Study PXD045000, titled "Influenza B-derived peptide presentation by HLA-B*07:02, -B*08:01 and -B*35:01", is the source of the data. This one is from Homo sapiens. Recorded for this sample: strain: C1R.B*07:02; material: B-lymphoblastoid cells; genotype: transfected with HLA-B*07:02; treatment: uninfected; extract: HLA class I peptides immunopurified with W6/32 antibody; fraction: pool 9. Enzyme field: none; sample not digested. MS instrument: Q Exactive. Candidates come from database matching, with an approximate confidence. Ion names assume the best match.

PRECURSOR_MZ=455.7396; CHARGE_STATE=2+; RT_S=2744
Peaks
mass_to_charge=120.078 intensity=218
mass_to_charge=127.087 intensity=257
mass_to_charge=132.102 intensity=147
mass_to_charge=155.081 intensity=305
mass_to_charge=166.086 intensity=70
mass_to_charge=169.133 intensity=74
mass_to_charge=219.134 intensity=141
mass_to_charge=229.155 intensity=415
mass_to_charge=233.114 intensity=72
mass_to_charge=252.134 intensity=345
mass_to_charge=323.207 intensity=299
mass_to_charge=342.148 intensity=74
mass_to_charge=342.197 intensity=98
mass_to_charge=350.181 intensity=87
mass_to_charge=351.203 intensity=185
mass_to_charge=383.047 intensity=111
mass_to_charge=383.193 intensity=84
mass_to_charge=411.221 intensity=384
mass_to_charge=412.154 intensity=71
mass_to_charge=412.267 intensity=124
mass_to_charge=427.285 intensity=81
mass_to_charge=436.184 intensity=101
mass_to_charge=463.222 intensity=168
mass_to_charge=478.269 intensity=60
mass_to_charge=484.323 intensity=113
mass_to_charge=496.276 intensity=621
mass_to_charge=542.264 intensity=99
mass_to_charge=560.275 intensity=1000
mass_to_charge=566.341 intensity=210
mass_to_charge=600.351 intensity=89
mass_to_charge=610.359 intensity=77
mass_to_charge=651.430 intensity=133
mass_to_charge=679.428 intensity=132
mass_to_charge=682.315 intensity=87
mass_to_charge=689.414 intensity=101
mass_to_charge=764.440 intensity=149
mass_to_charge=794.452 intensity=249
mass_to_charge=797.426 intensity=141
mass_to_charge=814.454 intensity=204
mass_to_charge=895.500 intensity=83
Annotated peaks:
132.102 y1
219.134 y2
463.222 y4
560.275 y5
155.081 b2
252.134 b3
351.203 b4
496.276 y5-CH4SO
542.264 y5-H2O
127.087 a2
323.207 a4
342.148 int. PPM[Oxidation]
Candidates, best first:
1. GPPVPPM[Oxidation]SL | 99%
PTMs: oxidation on M7
Molecular formula: C41H67N9O12S
Mass error: +1.8 ppm
Share of listed intensity explained: 49%
Backbone bonds with an ion: 6 of 8
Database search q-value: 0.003
Protein: Gem-associated protein 5 (GEMIN5, Q8TEQ6)
Taxon: Homo sapiens
Neutral mass: 909.465 Da